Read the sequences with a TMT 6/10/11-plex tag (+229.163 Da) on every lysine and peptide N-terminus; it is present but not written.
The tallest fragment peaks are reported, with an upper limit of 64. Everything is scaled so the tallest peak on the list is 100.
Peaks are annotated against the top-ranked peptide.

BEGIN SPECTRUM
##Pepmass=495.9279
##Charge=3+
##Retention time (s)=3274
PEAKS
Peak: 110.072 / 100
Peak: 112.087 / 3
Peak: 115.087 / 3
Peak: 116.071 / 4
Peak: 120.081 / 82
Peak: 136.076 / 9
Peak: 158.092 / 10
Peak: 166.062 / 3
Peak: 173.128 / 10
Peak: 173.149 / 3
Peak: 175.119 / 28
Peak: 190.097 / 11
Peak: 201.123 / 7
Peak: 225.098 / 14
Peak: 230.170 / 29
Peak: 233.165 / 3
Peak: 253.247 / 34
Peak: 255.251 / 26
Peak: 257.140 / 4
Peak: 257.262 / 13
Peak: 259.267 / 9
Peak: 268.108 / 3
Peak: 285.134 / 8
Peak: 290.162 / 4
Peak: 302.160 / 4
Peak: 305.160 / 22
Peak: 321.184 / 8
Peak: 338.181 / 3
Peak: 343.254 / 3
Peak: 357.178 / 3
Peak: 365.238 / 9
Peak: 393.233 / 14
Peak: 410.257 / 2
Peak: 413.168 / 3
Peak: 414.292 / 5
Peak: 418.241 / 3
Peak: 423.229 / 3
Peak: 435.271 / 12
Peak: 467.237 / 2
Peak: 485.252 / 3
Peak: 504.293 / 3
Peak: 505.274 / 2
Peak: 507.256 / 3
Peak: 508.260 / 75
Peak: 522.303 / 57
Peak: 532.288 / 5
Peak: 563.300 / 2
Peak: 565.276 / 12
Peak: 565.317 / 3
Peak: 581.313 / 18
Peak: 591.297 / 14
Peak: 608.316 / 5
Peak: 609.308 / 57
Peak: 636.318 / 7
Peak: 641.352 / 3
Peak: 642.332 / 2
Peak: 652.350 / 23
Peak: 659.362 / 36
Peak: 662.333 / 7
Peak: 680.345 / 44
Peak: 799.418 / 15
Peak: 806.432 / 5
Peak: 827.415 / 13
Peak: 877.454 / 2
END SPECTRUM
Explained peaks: y1 +R at 175.119, y3 +LF at 435.271, y4 +S at 522.303, y5 +H at 659.362, y6 +F at 806.432, b1 +Y at 393.233, b2 +D at 508.260, b3 +T at 609.308, b4 +A at 680.345, b5 +F at 827.415, y1-17 at 158.092, y2-17 at 305.160, y3-17 at 418.241, y4-18 at 504.293, y4-17 at 505.274, y5-18 at 641.352, y5-17 at 642.332, b3-18 at 591.297, b4-18 at 662.333, a1 at 365.238, a3 at 581.313, a4 at 652.350, a5 at 799.418, int SL-28 at 173.128, int SL at 201.123, int HS at 225.098, int FH-28 at 257.140, int FH at 285.134, int HSL at 338.181, int FHSL at 485.252, H immonium at 110.072, R-17 immonium at 112.087, F immonium at 120.081, Y immonium at 136.076, tag ion at 230.170
Peptide matches: {"YDTAFHSLFR": 0.99}
Modifications: only the fixed ones; Elemental formula: C67[13C]4H101N16[15N]O18; Calculated mass: 1484.7615 Da; Mass error: +0.2 ppm; Cleavages seen: 8 of 9; Source protein: Phospholipase D (KIW84_077038, A0A9D5A072); Taxon: Pisum sativum; Stretches of unproven order: L8-F9

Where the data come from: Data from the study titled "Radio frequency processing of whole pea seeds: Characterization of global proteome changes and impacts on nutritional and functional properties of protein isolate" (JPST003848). Source organism: Lathyrus oleraceus subsp. oleraceus. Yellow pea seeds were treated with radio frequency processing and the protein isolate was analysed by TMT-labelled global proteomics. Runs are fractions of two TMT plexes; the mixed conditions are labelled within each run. Sample conditions: material: seed protein isolate. The peptides come from proteins digested with trypsin. The experiment used Q Exactive as its mass spectrometer.